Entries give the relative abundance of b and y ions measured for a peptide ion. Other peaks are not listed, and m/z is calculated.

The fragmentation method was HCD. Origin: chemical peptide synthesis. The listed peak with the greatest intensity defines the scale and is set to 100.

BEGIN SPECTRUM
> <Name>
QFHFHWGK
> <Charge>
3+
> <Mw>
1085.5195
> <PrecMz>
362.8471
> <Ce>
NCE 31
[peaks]
> 147.113 (64) y1
> 204.134 (100) y2
> 264.140 (40) y4++
> 276.134 (3) b2
> 337.674 (25) y5++
> 390.214 (98) y3
> 406.204 (58) y6++
> 413.193 (4) b3
> 470.714 (9) b7++
> 479.738 (2) y7++
> 527.273 (37) y4
> 674.341 (24) y5
END SPECTRUM

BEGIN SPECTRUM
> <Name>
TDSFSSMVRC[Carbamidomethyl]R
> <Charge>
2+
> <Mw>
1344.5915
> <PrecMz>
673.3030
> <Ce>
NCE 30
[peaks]
> 175.119 (6) y1
> 217.082 (6) b2
> 304.114 (8) b3
> 335.150 (3) y2
> 361.183 (1) y5++
> 404.699 (1) y6++
> 448.215 (1) y7++
> 521.750 (3) y8++
> 565.266 (100) y9++
> 622.779 (3) y10++
> 895.424 (1) y7
> 1011.456 (1) b9
> 1171.487 (1) b10
END SPECTRUM

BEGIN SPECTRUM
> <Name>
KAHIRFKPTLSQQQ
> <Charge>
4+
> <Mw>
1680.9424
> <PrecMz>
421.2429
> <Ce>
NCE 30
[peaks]
> 147.076 (100) y1
> 200.139 (8) b2
> 303.695 (3) b5++
> 337.198 (8) b3
> 360.554 (2) b9+++
> 377.230 (11) b6++
> 398.249 (12) b10+++
> 427.259 (47) b11+++
> 441.277 (10) b7++
> 449.258 (18) y11+++
> 450.282 (5) b4
> 469.945 (40) b12+++
> 489.803 (3) b8++
> 512.632 (7) b13+++
> 540.327 (16) b9++
> 596.869 (56) b10++
> 606.383 (6) b5
> 640.385 (49) b11++
> 673.383 (4) y11++
> 704.415 (29) b12++
> 753.452 (6) b6
> 881.547 (7) b7
END SPECTRUM

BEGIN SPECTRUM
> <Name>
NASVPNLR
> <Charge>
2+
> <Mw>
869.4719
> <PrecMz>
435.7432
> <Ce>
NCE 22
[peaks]
> 175.119 (1) y1
> 186.087 (49) b2
> 250.153 (8) y4++
> 273.119 (8) b3
> 288.203 (1) y2
> 299.687 (2) y5++
> 343.203 (1) y6++
> 372.188 (2) b4
> 378.722 (2) y7++
> 402.246 (2) y3
> 469.241 (1) b5
> 499.299 (100) y4
> 598.367 (23) y5
> 685.399 (89) y6
> 756.436 (4) y7
END SPECTRUM

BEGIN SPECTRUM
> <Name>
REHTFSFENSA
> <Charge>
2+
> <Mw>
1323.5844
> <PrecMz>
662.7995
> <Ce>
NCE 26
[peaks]
> 177.087 (24) y2
> 286.151 (12) b2
> 291.130 (18) y3
> 423.210 (19) b3
> 517.738 (73) b8++
> 524.258 (17) b4
> 567.241 (7) y5
> 574.760 (100) b9++
> 618.276 (85) b10++
> 671.326 (48) b5
> 758.358 (32) b6
> 905.426 (51) b7
> 1034.469 (68) b8
> 1148.512 (23) b9
END SPECTRUM